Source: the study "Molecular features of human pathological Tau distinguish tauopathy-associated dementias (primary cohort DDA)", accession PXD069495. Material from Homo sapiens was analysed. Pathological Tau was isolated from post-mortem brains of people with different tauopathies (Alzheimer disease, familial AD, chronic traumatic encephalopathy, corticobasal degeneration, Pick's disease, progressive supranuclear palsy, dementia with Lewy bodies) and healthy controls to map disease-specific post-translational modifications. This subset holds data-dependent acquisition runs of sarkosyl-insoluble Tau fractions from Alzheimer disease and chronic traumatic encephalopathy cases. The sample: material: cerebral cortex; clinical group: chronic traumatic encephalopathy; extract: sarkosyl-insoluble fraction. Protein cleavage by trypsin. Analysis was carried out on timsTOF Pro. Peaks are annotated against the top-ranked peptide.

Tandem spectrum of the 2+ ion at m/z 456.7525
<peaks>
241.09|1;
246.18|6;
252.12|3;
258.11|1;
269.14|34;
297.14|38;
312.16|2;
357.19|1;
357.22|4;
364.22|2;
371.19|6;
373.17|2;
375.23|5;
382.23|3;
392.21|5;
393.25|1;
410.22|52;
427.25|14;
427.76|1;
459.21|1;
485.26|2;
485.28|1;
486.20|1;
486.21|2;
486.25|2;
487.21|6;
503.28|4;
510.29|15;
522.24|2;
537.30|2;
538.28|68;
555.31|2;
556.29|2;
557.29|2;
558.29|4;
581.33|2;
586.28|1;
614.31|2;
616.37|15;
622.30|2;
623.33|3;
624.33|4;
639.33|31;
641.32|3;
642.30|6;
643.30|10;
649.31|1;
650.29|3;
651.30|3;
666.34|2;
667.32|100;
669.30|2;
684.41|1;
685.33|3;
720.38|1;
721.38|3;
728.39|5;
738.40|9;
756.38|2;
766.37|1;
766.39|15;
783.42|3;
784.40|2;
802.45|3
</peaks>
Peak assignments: none made
Peptide: no reliable match